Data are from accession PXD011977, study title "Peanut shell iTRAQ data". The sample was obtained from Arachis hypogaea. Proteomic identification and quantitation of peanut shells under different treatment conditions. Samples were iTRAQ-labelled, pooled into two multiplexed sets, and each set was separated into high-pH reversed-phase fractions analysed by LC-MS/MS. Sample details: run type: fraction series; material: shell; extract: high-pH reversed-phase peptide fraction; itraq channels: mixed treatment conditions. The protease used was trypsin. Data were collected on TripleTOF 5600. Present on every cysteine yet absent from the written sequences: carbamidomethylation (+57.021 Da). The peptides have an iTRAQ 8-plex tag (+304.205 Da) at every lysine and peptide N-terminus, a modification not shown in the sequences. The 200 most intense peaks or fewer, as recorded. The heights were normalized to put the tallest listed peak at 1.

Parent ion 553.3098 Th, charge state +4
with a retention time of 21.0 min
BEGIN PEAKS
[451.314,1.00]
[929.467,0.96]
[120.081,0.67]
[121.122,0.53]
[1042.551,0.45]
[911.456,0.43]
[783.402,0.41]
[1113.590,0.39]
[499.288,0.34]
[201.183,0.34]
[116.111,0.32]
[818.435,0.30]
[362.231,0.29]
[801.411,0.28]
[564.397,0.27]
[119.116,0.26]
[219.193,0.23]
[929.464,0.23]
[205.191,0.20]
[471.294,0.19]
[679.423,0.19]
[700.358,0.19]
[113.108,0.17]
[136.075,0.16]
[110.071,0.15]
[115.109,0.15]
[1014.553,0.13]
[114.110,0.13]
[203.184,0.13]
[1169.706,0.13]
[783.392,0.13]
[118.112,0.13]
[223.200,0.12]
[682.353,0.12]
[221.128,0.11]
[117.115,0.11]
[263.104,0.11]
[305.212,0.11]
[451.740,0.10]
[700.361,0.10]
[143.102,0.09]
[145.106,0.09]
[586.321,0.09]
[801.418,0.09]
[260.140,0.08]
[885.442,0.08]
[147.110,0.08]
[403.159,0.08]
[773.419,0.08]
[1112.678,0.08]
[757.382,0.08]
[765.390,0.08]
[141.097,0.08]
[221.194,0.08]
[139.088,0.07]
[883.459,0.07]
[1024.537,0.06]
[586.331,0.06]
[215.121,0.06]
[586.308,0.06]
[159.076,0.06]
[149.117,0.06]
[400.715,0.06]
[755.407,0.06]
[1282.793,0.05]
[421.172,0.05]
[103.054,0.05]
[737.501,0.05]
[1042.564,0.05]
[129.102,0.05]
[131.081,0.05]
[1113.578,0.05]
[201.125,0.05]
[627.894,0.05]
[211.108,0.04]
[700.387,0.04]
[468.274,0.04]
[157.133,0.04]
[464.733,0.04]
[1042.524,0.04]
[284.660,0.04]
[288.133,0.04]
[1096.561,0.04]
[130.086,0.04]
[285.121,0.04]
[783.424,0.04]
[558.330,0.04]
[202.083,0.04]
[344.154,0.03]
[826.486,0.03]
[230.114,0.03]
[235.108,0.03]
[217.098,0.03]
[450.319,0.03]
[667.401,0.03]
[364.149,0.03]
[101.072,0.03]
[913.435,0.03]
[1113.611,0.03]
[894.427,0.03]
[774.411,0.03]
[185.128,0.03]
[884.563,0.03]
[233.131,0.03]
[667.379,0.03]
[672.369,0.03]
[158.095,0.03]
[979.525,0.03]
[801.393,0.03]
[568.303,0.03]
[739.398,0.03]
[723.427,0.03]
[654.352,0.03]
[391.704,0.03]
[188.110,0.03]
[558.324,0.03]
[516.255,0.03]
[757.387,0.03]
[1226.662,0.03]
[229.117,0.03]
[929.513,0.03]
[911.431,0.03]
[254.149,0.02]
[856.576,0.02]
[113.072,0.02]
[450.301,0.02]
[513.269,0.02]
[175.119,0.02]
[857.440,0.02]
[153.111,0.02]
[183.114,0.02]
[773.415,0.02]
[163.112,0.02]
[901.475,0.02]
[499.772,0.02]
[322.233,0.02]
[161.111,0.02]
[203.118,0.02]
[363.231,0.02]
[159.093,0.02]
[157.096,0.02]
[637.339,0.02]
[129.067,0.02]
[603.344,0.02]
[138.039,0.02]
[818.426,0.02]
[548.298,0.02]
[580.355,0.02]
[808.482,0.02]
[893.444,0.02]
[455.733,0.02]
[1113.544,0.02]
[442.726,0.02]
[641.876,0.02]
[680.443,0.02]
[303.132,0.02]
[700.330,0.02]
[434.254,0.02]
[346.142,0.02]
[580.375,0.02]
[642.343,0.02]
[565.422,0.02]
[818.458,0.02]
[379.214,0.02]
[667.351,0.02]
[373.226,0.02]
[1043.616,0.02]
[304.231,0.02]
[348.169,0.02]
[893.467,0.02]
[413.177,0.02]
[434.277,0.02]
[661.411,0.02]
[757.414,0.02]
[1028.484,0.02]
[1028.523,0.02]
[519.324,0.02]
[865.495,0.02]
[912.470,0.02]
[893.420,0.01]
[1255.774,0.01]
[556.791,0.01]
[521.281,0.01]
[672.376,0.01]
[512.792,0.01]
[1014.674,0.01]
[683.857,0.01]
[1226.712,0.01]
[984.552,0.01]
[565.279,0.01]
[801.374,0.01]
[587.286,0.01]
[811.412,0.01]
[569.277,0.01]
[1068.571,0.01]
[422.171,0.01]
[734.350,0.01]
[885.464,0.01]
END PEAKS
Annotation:
mz,ion
110.071,H immonium
113.108,tag reporter
114.110,tag reporter
115.109,tag reporter
116.111,tag reporter
117.115,tag reporter
118.112,tag reporter
119.116,tag reporter
121.122,tag reporter
131.081,internal GT-CO
157.133,internal IA-CO
159.076,internal GT
185.128,internal IA
202.083,internal SN
229.117,internal DI
230.114,internal TQ
284.660,b3-H2O(2+)
305.212,intact tag
344.154,internal NTQ
362.231,b1
364.149,internal TFD
421.172,internal GTFD
422.171,internal GTFD iso1
451.314,y1
471.294,a2
499.288,b2
513.269,b7-NH3(2+)
558.330,a3
564.397,y2
586.321,b3
642.343,b10(2+)
661.411,y3-H2O
672.369,a4
679.423,y3
682.353,b4-H2O
700.361,b4
773.415,a5
783.402,b5-H2O
801.418,b5
808.482,y4-H2O
826.486,y4
901.475,a6
911.456,b6-H2O
929.467,b6
984.552,y6
1014.553,a7
1024.537,b7-H2O
1042.551,b7
1096.561,b8-NH3
1113.590,b8
1226.662,b9
ID: GHSNTQIAIGTFDIK
Confidence: 0.99
Modified residues: only the fixed ones; Chemical formula: C84[13C]14H160N26[15N]2O29; Monoisotopic mass: 2209.2316 Da; Cleavages seen: 14 of 14; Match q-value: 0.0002; Protein match: Alpha-carbonic anhydrase domain-containing protein (Ahy_A02g005624, A0A445E7P8); Observed mass: 2209.210 Da; Residues whose order the peaks leave open: none
Likely also present: KFLDGIYVSEK [z=4] - y2 580.355, y5 929.513, b4 1112.678, b5 1169.706, b6 1282.793